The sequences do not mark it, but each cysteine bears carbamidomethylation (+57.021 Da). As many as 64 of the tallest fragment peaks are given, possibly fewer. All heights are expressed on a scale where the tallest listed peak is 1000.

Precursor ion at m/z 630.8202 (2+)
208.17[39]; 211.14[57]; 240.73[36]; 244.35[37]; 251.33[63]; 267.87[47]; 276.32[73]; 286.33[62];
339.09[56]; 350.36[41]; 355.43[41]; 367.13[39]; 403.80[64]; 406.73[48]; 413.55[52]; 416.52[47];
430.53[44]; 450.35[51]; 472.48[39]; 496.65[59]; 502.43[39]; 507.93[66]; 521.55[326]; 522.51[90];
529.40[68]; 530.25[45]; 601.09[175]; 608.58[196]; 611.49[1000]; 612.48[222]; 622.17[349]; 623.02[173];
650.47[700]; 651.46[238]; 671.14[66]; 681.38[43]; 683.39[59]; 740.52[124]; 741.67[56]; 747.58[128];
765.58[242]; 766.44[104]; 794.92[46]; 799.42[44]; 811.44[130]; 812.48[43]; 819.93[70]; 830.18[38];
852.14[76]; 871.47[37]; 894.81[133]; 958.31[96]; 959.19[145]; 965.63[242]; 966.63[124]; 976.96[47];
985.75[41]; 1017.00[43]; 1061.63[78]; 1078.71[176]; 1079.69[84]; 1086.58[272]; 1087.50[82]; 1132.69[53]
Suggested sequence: [+26.0157]-RLAEDEAFQR, probability 0.85
PTMs: an acetaldehyde adduct on the N-terminus
Mass error: -0.0 ppm
Share of listed intensity explained: 68%
Cleavages seen: 8 of 9
Taxon: Homo sapiens
Order taken from the database: F8-Q9
Peak assignments: 286.33: y2-NH3, 350.36: b3-NH3, 450.35: y3, 496.65: b4, 521.55: y4, 522.51: y4 13C, 611.49: b5, 612.48: b5 13C, 622.17: p-H2O^2, 650.47: y5, 651.46: y5 13C, 740.52: b6, 741.67: b6 13C, 747.58: y6-H2O, 765.58: y6, 766.44: y6 13C, 811.44: b7, 812.48: b7 13C, 894.81: y7, 965.63: y8, 966.63: y8 13C, 1061.63: y9-NH3, 1078.71: y9, 1079.69: y9 13C, 1086.58: b9, 1087.50: b9 13C

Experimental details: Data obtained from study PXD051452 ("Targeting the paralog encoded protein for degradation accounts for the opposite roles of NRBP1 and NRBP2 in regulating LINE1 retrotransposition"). Organism(s): Homo sapiens. CHAPS lysis, anti-NRBP1/2 or IgG immunoprecipitation on Protein G Dynabeads, 4–12% Bis-Tris gel, in-gel trypsin digestion; nanoLC C18 on LTQ Orbitrap XL (TOP5) or Orbitrap Elite (TOP25), data-dependent acquisition. The proteins underwent trypsin digestion. Fragment masses are of low resolution, good to about 0.5 m/z.